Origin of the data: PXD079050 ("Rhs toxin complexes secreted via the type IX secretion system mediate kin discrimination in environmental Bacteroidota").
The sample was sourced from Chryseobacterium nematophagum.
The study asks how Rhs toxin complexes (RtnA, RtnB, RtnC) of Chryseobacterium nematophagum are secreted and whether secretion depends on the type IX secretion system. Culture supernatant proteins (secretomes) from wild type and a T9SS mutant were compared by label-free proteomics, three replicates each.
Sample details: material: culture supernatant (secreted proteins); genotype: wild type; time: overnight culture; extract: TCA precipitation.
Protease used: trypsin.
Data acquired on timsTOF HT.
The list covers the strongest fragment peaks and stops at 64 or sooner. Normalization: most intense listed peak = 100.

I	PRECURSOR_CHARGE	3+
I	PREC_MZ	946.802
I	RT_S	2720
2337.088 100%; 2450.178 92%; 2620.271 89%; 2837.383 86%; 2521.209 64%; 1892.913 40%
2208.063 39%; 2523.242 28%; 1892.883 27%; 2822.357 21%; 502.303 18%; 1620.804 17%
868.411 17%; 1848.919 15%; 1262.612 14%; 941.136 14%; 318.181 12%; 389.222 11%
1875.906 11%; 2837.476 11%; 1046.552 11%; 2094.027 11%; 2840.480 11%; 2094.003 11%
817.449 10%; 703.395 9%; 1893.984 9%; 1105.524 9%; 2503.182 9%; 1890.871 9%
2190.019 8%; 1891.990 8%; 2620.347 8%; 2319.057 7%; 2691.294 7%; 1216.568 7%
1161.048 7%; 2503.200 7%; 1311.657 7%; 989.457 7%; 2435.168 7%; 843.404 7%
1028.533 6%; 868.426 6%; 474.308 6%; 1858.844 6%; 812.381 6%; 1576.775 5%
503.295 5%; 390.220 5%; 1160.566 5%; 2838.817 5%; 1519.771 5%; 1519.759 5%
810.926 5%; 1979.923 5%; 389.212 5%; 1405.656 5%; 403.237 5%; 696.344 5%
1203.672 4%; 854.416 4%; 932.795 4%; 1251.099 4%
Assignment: FAVALENNMLDTKEESTQNSLENIK, probability 99%
PTMs: none
Theoretical neutral mass: 2837.3753 Da
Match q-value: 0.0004
Protein match: T9SS C-terminal target domain-containing protein (D1632_10965, A0A3M7LF37)
Observed mass: 2837.384 Da
Specificity: one end was not made by the enzyme
Peak assignments:
318.181	b3
389.222	b4
474.308	a5
502.303	b5
696.344	y12++
703.395	y6
817.449	y7
868.426	y15++
941.136	precursor-NH3+++
1028.533	y9-H2O
1046.552	y9
1216.568	y21-H2O++
1262.612	y11
1519.759	y13
1576.775	b14
1620.804	y14
1848.919	y16
1875.906	b17-H2O
1979.923	y17
2094.003	y18
2190.019	y19-H2O
2208.063	y19
2319.057	b21-NH3
2337.088	y20
2450.178	y21
2503.200	y22-H2O
2521.209	y22
2620.271	y23
2691.294	y24